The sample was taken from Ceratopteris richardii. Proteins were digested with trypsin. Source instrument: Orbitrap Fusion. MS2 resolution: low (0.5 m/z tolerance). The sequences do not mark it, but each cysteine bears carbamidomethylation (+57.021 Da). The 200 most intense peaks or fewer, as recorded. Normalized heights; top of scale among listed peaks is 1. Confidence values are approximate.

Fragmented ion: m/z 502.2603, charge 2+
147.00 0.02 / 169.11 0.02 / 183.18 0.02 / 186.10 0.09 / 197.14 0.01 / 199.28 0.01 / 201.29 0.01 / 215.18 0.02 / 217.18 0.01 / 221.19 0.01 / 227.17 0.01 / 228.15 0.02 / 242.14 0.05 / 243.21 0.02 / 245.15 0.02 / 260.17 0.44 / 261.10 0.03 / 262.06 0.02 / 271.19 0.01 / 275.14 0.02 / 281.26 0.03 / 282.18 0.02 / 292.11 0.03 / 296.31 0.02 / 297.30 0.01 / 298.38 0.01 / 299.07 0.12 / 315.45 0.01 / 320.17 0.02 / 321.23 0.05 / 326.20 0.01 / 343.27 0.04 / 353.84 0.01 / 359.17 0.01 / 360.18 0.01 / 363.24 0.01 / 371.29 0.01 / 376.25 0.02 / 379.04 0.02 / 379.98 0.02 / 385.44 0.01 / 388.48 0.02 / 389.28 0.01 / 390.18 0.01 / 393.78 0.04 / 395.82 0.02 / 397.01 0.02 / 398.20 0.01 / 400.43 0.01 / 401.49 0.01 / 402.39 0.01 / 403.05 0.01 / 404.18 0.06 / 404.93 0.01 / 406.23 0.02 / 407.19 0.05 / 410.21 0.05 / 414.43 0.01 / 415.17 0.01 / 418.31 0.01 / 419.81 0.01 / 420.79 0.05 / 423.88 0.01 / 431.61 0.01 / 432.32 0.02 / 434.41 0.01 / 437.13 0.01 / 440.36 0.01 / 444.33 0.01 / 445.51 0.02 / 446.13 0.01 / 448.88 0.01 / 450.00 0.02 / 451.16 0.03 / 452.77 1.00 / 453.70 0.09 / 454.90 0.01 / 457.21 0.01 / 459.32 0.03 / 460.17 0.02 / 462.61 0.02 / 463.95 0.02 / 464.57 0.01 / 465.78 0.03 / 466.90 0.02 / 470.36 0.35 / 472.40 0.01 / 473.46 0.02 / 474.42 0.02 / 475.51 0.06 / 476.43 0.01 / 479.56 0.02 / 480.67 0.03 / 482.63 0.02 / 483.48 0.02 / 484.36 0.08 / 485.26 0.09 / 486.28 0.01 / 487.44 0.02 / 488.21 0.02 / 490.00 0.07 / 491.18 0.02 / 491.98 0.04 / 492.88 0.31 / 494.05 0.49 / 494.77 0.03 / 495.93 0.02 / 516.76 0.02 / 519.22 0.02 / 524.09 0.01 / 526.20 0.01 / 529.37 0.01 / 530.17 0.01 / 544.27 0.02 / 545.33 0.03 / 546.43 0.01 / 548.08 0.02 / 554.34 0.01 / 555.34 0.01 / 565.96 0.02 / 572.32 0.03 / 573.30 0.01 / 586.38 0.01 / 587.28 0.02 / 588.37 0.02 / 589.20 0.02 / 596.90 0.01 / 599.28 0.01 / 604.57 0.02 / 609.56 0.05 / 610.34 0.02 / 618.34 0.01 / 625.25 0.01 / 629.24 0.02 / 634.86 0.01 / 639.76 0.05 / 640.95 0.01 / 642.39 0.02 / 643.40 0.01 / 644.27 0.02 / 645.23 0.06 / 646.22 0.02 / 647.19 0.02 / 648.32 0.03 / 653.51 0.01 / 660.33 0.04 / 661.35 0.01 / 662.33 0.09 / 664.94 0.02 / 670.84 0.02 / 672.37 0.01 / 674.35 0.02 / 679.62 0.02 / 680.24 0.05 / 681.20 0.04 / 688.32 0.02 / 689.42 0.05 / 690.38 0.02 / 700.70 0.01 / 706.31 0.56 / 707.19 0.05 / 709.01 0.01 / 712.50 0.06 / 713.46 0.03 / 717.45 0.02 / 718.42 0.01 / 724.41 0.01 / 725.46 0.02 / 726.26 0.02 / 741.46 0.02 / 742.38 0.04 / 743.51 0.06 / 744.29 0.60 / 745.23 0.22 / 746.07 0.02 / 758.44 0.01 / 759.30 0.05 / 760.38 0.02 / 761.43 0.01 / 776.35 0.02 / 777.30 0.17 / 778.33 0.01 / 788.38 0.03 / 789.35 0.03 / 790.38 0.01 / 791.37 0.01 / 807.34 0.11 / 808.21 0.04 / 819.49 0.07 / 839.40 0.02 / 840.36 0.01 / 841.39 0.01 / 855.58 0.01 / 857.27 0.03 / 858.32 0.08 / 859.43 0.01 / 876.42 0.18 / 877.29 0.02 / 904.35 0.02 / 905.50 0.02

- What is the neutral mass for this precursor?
  M = (m/z − 1.00728) × 2 = 1002.506 Da.

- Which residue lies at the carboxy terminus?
  Lysine (K)

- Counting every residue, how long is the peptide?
  Residue count: 9.

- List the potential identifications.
  VPM[+15.9949]DIGDIK [very high]

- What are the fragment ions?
  260.17 y2, 432.32 y4, 545.33 y5, 660.33 y6, 807.34 y7, 904.35 y8, 452.77 y8²⁺, 459.32 b4, 572.32 b5, 744.29 b7, 857.27 b8, 242.14 y2-H2O, 169.11 a2, 492.88 parent-H2O²⁺, 494.05 parent-NH3²⁺, 546.43 y5 iso1, 573.30 b5 iso1, 661.35 y6 iso1, 745.23 b7 iso1, 808.21 y7 iso1

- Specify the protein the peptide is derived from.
  Peptidase M16C associated domain-containing protein (KP509_22G008200, A0A8T2S2I4), residues 636 to 644; number of other genes with the same peptide: 5.

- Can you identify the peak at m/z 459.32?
  m/z 459.32 is labelled b4, which refers to the first 4 residues (VPMD), charge 1+.

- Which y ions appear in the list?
  y2, y4, y5, y6, y7 and y8.

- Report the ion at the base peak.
  m/z 452.77 = y8²⁺; the last 8 residues (PMDIGDIK), charge 2+.